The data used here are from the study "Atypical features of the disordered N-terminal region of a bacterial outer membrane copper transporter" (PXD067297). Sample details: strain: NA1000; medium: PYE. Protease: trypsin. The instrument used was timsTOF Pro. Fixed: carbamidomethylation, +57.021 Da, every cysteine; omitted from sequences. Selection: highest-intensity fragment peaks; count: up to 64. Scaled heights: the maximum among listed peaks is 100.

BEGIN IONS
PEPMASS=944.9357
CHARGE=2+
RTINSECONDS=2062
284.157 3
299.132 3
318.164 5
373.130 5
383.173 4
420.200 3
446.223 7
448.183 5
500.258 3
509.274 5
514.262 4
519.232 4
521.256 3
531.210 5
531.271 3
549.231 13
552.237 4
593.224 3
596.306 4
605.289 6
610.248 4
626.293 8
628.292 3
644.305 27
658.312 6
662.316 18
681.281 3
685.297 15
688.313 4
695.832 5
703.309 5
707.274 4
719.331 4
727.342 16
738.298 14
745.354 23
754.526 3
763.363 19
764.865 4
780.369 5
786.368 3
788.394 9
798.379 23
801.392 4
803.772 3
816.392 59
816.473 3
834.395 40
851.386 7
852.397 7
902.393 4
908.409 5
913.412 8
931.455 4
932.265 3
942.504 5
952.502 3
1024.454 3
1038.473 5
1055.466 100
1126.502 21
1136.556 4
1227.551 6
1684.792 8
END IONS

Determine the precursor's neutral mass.
Result 1887.857 Da; calc: (m/z − 1.00728) × 2.

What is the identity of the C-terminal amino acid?
E, glutamate.

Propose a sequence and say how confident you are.
SASAMTLTAPGPNDEQLGE
How sure: 99%

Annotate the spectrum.
318.164 (y3), 446.223 (y4), 1055.466 (y10), 1126.502 (y11), 1227.551 (y12), 448.183 (b5), 549.231 (b6), 662.316 (b7), 763.363 (b8), 834.395 (b9), 931.455 (b10), 1684.792 (b17), 299.132 (b4-18), 644.305 (b7-18), 745.354 (b8-18), 816.392 (b9-18), 610.248 (internal PGPNDE)